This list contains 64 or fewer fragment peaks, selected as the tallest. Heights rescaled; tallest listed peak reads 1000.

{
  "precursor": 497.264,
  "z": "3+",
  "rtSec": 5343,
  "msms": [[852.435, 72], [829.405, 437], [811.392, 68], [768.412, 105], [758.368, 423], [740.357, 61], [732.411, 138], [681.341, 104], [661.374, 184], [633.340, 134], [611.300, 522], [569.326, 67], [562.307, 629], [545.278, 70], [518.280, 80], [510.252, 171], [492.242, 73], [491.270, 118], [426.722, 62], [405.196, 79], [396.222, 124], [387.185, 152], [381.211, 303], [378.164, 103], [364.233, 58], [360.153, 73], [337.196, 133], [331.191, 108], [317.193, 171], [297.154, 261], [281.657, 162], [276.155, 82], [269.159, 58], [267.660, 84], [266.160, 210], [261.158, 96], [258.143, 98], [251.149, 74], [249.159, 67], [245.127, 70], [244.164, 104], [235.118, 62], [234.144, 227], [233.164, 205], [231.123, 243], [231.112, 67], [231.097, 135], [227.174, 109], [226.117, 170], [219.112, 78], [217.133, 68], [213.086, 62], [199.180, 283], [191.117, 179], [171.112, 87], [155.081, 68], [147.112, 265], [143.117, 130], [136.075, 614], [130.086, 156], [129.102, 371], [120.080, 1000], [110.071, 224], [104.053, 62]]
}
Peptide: KHPGAAVAFTEFSK (99%)
Chemical formula: C69H104N18O19
Explained intensity: 68%
Bonds covered: 11 of 13
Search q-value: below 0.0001
From protein: High mobility group protein B2 (HMGB2, A0A671UQI4)
Precursor neutral mass: 1488.770 Da
Stretches of unproven order: P3-A5
Fragment ions:
- immonium H, 110.07
- immonium F, 120.08
- y1-H2O, 129.10
- y1-NH3, 130.09
- int AV-CO, 143.12
- y1, 147.11
- int PG, 155.08
- int AV, 171.11
- int AF-CO, 191.12
- int TE-H2O, 213.09
- int AF, 219.11
- int PGA, 226.12
- int TE, 231.10
- y2, 234.14
- int HP, 235.12
- b2, 266.16
- b6(2+), 281.66
- int PGAA, 297.15
- b7(2+), 331.19
- int FTE-H2O, 360.15
- int FTE, 378.16
- y3, 381.21
- int PGAAV, 396.22
- b5, 491.27
- y4-H2O, 492.24
- y4, 510.25
- b6-NH3, 545.28
- b6, 562.31
- y5, 611.30
- b7, 661.37
- y13(2+), 681.34
- b8, 732.41
- y6-H2O, 740.36
- y6, 758.37
- y7-H2O, 811.39
- y7, 829.41

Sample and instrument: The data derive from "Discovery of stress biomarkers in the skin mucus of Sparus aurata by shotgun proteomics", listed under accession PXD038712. Biological source: Sparus aurata. Proteins were subjected to digestion with trypsin. Analysis was carried out on Q Exactive.